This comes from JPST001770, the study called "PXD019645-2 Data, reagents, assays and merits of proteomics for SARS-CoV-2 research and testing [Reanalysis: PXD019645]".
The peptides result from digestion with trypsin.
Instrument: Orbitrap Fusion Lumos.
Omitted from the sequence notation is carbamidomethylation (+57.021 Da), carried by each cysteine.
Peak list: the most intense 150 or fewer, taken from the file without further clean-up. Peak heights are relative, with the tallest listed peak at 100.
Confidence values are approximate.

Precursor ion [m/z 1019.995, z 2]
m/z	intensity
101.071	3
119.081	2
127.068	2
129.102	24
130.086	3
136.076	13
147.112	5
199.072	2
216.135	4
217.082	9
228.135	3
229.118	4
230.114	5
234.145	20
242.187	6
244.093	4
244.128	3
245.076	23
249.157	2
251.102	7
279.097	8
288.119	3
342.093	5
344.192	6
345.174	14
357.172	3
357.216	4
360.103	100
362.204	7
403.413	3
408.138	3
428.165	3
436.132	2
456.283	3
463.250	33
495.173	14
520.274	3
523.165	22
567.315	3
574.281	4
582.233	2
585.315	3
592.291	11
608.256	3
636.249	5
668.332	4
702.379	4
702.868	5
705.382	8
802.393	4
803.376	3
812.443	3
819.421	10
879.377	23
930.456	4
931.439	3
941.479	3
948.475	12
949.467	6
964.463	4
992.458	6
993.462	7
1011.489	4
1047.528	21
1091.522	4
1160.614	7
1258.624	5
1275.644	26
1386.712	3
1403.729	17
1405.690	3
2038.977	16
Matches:
- DEDYLKDIVENLETQSK (confident, 99%)
Modifications: none | Molecular formula: C87H139N21O35 | Calculated monoisotopic mass: 2037.9742 Da | Share of listed intensity explained: 90% | Backbone bonds with an ion: 15 of 16 | Neutral mass: 2037.975 Da | Residues the ladder does not order: D1-E2
Peak identities:
* 147.112 = y(1)+
* 234.145 = y(2)+
* 362.204 = y(3)+
* 463.250 = y(4)+
* 592.291 = y(5)+
* 705.382 = y(6)+
* 819.421 = y(7)+
* 948.475 = y(8)+
* 1047.528 = y(9)+
* 1160.614 = y(10)+
* 1275.644 = y(11)+
* 1403.729 = y(12)+
* 702.379 = y(12)++
* 245.076 = b(2)+
* 360.103 = b(3)+
* 523.165 = b(4)+
* 636.249 = b(5)+
* 879.377 = b(7)+
* 992.458 = b(8)+
* 1091.522 = b(9)+
* 129.102 = y(1)-H2O+
* 130.086 = y(1)-NH3+
* 216.135 = y(2)-H2O+
* 344.192 = y(3)-H2O+
* 345.174 = y(3)-NH3+
* 574.281 = y(5)-H2O+
* 802.393 = y(7)-NH3+
* 930.456 = y(8)-H2O+
* 931.439 = y(8)-NH3+
* 1258.624 = y(11)-NH3+
* 1386.712 = y(12)-NH3+
* 342.093 = b(3)-H2O+
* 217.082 = a(2)+
* 495.173 = a(4)+
* 608.256 = a(5)+
* 964.463 = a(8)+
* 1011.489 = precursor-NH3++
* 2038.977 = precursor+
* 228.135 = internal-NL
* 229.118 = internal-DI
* 230.114 = internal-TQ
* 242.187 = internal-LK
* 244.093 = internal-EN
* 244.128 = internal-KD
* 251.102 = internal-DY-CO
* 279.097 = internal-DY
* 408.138 = internal-EDY
* 456.283 = internal-KDIV
* 520.274 = internal-DYLK
* 101.071 = Q immonium
* 136.076 = Y immonium
* 993.462 = b(8)+ M+1